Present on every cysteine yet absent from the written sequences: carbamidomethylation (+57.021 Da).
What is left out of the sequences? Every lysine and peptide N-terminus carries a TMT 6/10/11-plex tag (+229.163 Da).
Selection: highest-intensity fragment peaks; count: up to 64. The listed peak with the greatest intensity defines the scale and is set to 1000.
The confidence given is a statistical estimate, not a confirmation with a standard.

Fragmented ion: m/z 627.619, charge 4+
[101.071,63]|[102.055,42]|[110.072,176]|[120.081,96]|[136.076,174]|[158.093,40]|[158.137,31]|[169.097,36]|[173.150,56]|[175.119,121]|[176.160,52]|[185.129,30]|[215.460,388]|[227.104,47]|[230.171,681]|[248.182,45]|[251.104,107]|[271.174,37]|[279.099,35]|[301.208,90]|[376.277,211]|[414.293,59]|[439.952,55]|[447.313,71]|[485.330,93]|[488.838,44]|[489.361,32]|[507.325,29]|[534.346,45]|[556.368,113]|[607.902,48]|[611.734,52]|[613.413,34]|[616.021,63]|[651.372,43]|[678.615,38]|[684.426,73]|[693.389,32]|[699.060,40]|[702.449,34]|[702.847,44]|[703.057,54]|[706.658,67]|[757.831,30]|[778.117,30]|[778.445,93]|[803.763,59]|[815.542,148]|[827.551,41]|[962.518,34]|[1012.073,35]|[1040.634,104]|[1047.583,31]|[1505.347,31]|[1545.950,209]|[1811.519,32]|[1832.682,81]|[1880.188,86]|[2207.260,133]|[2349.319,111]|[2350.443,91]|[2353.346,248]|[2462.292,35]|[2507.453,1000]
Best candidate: ALAAAGYDVEKNNSRIK (99%)
Modifications: only the fixed ones
Monoisotopic mass: 2506.4476 Da
Share of listed intensity explained: 49%
Bond coverage: 9 of 16
Assignments: Imm-E = 102.06, Imm-Y = 136.08, tag ion = 230.17, b1 = 301.21, y1 = 376.28, b2 = 414.29, y7+++ = 439.95, b3 = 485.33, y2 = 489.36, b4 = 556.37, y13+++ = 651.37, b6 = 684.43, b8 = 962.52, y14++ = 1012.07, y15++ = 1047.58, y9 = 1545.95, y16 = 2207.26, precursor = 2507.45

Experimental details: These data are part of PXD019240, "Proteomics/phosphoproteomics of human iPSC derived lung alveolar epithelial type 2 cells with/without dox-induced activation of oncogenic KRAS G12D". Organism: Homo sapiens. The sample: strain: iPSC line with NKX2-1 GFP and SFTPC tdTomato reporters; material: iPSC-derived alveolar epithelial type 2 cells; genotype: doxycycline-inducible KRAS G12D in AAVS1; extract: whole proteome; tmt mix: doxycycline vs vehicle. Enzyme: trypsin. Acquired on Q Exactive HF-X. Where isotope peaks gave a fragment's charge, it was converted to its singly charged m/z.